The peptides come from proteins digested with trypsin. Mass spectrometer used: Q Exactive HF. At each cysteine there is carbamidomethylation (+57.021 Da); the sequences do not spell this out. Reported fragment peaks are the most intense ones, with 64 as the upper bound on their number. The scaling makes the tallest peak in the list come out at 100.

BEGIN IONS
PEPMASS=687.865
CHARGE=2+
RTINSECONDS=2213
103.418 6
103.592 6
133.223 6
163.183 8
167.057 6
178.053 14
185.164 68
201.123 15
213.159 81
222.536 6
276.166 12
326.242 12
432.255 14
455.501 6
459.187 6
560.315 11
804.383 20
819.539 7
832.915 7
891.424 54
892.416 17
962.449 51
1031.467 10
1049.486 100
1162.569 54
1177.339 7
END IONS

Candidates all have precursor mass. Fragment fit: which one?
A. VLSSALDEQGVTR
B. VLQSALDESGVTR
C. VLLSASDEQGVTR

Choice C, VLLSASDEQGVTR. b and y ions that find a matching peak: 6 for A, 4 for B and 9 for C.

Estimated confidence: 99%
Assignments: a2 at 185.164, LS internal at 201.123, b2 at 213.159, y2 at 276.166, b3 at 326.242, y4 at 432.255, y5 at 560.315, y7 at 804.383, y9 at 962.449, y10-H2O at 1031.467, y10 at 1049.486, y11 at 1162.569